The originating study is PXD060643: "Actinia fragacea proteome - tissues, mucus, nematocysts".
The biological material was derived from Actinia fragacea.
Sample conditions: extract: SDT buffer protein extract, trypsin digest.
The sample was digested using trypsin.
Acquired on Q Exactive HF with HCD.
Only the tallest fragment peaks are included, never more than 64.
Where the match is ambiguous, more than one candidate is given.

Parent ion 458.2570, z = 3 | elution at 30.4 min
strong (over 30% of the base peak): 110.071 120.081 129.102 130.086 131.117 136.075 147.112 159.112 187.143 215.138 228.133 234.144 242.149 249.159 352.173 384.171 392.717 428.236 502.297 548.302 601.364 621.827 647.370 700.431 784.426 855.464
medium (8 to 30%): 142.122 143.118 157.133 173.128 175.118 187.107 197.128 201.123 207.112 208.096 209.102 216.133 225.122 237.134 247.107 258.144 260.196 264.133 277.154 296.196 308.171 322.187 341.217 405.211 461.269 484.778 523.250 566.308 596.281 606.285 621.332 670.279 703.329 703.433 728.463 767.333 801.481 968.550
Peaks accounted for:
m/z 147.11: y1 +K
m/z 234.14: y2 +S
m/z 461.27: y5 +GGL
m/z 548.30: y6 +S
m/z 647.37: y7 +V
m/z 784.43: y8 +H
m/z 392.72: y8 2+
m/z 855.46: y9 +A
m/z 428.24: y9 2+
m/z 968.55: y10 +L
m/z 484.78: y10 2+
m/z 566.31: y11 2+ +Y
m/z 242.15: b2 +IQ
m/z 405.21: b3 +Y
m/z 129.10: y1-H2O
m/z 130.09: y1-NH3
m/z 216.13: y2-H2O
m/z 621.33: y12-H2O 2+
m/z 621.83: y12-NH3 2+
m/z 225.12: b2-NH3
m/z 159.11: int. VS-CO
m/z 173.13: int. LS-CO
m/z 187.11: int. VS
m/z 201.12: int. LS
m/z 209.10: int. AH
m/z 228.13: int. GGL
m/z 237.13: int. HV
m/z 249.16: int. YL-CO
m/z 258.14: int. GLS
m/z 277.15: int. YL
m/z 308.17: int. AHV
m/z 322.19: int. LAH
m/z 110.07: H immonium
m/z 136.08: Y immonium
Leading candidate: IQYLAHVSGGLSK (99%)
Modified residues: none
Chemical formula: C62H101N17O18
Calculated mass: 1371.7510 Da
Explained intensity: 61%
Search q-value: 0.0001
Protein: Myosin heavy chain, striated muscle-like isoform X1 (LOC116299520, A0A6P8IE54)
Protein positions: 187-199
Observed mass: 1371.749 Da
Residues the ladder does not order: I1-Q2, G9-L11